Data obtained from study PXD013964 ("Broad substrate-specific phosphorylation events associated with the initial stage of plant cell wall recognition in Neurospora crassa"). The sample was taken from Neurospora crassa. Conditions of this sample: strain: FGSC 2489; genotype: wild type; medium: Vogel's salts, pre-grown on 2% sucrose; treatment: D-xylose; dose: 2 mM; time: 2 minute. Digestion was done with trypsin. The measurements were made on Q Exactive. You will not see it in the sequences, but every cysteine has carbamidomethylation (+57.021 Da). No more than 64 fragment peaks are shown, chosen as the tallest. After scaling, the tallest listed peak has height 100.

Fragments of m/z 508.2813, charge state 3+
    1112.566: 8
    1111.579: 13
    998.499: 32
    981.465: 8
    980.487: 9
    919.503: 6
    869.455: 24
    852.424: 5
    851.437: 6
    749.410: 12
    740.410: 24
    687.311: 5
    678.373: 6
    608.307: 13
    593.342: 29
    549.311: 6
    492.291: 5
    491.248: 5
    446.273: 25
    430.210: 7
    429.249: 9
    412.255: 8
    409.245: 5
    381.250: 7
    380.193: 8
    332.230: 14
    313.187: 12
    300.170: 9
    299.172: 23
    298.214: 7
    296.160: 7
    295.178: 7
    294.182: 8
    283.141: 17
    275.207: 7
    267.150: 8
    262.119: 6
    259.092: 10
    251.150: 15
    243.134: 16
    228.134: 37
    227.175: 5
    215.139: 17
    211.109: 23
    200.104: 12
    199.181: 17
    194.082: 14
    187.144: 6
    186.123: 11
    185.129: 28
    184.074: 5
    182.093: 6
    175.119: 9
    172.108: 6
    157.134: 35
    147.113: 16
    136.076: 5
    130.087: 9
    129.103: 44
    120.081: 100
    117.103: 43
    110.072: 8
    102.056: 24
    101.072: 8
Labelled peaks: 120.081 [Imm-F]; 129.103 [y1-H2O]; 228.134 [b2]; 157.134 [AL-CO internal]; 998.499 [y8]; 593.342 [y5]; 185.129 [AL internal]; 446.273 [y4]; 869.455 [y7]; 740.410 [y6]; 102.056 [Imm-E]; 211.109 [b2-NH3]; 299.172 [b3]; 215.139 [IE-CO internal]; 199.181 [LI-CO internal]; 243.134 [IE internal]; 147.113 [y1]; 332.230 [y3]; 1111.579 [y9]; 313.187 [QAL internal]; 200.104 [QA internal]; 186.123 [GK internal]; 259.092 [EE internal]; 429.249 [y4-NH3]; 130.087 [y1-NH3]; 980.487 [y8-H2O]; 981.465 [y8-NH3]; 101.072 [Imm-Q]; 412.255 [b4]; 275.207 [y2]; 298.214 [ALI internal]; 172.108 [QA-CO internal]; 851.437 [y7-H2O]; 262.119 [FN internal]; 227.175 [LI internal]; 852.424 [y7-NH3]
Possible sequences:
1. VQALIEEFFNGKK - 0.99
Calculated mass: 1521.8191 Da
Error: +1.9 ppm
Share of listed intensity explained: 72%
Cleavages seen: 11 of 12
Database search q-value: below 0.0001
Taxon: Neurospora crassa
Residues the ladder does not order: V1-Q2